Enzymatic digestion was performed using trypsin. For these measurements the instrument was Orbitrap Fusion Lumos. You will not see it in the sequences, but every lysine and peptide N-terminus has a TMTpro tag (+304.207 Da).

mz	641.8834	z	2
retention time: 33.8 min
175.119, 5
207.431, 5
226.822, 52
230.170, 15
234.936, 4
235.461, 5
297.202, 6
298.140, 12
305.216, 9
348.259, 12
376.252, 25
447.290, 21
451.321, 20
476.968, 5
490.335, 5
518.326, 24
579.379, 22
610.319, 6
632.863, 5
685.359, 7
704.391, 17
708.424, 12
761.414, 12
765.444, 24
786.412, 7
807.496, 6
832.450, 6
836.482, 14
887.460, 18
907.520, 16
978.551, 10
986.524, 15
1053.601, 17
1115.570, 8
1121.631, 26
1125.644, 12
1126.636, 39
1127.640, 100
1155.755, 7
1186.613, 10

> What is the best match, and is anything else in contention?
AAAGEGAK (99%)

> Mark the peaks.
451.32 -> y1, 579.38 -> y3, 708.42 -> y4, 765.44 -> y5, 836.48 -> y6, 907.52 -> y7, 376.25 -> b1, 447.29 -> b2, 518.33 -> b3, 704.39 -> b5, 761.41 -> b6, 832.45 -> b7, 348.26 -> a1, 490.34 -> a3, 305.22 -> tag ion

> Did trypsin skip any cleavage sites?
No.